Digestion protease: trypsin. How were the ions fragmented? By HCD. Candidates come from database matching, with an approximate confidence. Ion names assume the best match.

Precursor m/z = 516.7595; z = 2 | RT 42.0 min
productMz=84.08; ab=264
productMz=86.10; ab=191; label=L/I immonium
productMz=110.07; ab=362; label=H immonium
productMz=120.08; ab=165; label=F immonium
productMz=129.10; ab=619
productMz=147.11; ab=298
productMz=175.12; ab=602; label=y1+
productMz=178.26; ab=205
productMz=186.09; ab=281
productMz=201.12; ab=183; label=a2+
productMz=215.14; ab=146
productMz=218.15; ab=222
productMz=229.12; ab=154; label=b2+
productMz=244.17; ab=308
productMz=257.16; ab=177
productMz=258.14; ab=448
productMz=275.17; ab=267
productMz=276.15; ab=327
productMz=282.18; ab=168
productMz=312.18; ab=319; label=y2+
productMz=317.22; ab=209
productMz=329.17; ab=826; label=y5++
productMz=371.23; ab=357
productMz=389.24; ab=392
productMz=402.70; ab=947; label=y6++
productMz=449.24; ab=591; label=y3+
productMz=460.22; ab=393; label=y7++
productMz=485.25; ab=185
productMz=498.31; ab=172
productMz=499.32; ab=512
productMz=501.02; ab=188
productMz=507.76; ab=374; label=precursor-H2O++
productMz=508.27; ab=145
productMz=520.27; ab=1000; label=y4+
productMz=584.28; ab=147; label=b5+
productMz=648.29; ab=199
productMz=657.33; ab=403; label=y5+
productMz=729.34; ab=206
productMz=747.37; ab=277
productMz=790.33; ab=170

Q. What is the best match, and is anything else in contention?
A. LDFHAHHR [0.99]

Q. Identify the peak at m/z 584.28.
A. The peak at m/z 584.28 is the ion b5+, which here means the first 5 residues (LDFHA), charge 1+.

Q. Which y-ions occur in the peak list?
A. y1, y2, y3, y4, y5, y6 and y7.

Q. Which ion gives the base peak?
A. At m/z 520.27 the ion is y4+, which denotes the last 4 residues (AHHR), charge 1+.